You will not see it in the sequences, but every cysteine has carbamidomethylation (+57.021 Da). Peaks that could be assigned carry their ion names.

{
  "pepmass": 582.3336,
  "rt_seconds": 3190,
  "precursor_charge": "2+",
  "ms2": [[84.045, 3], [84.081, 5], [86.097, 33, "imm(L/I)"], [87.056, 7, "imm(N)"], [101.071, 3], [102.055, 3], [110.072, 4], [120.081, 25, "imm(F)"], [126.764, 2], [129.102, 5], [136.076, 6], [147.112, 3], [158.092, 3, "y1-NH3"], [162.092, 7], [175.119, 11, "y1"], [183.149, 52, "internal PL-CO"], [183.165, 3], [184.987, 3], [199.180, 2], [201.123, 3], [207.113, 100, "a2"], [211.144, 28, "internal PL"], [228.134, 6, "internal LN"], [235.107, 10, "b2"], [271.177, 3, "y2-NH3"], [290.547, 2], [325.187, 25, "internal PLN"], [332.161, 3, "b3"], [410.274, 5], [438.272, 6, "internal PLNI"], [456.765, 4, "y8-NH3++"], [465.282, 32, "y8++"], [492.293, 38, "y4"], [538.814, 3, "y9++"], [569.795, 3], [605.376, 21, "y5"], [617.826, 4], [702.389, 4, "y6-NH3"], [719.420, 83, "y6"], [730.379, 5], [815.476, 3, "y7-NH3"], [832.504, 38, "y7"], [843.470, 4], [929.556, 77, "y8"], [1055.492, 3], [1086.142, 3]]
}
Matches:
1. SFPLNIGFIR (0.99)
Calculated mass: 1162.6499 Da | Precursor mass error: +2.4 ppm | Share of listed intensity explained: 88% | Cleavages seen: 7 of 9 | Protein match: CoA transferase (ANACAC_03495, B0MIP0) | Position in protein: 168-177 | Observed mass: 1162.653 Da | Order not shown by the fragments: G7-I9

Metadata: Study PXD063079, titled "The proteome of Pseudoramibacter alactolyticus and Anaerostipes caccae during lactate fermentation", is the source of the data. The study covers Anaerostipes caccae and Pseudoramibacter alactolyticus. Experimental condition: material: cells; time: mid-exponential phase. The proteins were cleaved with trypsin. Fragmentation: HCD; instrument: Q Exactive.